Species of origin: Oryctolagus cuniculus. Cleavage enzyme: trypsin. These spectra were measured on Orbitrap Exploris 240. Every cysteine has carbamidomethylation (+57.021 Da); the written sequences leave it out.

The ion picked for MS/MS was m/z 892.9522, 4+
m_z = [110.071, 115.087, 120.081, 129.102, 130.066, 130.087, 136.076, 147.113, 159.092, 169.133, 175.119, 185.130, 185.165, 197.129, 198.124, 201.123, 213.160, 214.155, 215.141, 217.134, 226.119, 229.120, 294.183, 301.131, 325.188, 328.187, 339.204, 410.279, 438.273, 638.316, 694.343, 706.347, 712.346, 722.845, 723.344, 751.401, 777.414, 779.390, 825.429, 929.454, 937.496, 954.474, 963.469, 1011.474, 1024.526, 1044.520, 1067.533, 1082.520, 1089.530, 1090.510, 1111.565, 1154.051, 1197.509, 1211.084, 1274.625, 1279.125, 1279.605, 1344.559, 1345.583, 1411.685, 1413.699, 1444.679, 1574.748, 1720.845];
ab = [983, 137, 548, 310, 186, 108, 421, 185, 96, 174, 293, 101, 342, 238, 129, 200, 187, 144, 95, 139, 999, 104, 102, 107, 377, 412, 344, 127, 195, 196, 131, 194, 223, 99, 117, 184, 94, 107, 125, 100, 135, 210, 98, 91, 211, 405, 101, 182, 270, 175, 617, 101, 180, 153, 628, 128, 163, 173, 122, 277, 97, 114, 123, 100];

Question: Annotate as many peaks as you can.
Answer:
ion	m/z
int. PQ	226.119
immonium H	110.071
y12+	1274.625
y11+	1111.565
immonium F	120.081
immonium Y	136.076
y28+++	1044.520
b3+	325.188
int. PQI	339.204
int. VI-CO	185.165
y1+	175.119
y13+	1411.685
y19++	1089.530
b2+	197.129
y10+	1024.526
y6+	638.316
b4+	438.273
y13++	706.347
int. VI	213.160
y7+	751.401
a2+	169.133
y9+	937.496
y18+++	694.343
int. PQ-CO	198.124
y22++	1279.125
a4+	410.279
y14+	1574.748
int. YH	301.131
y20++	1154.051
int. IT	215.141

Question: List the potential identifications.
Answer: VPQIPFGSSVHIEPYTELYHYSSSVITSSSTR [good]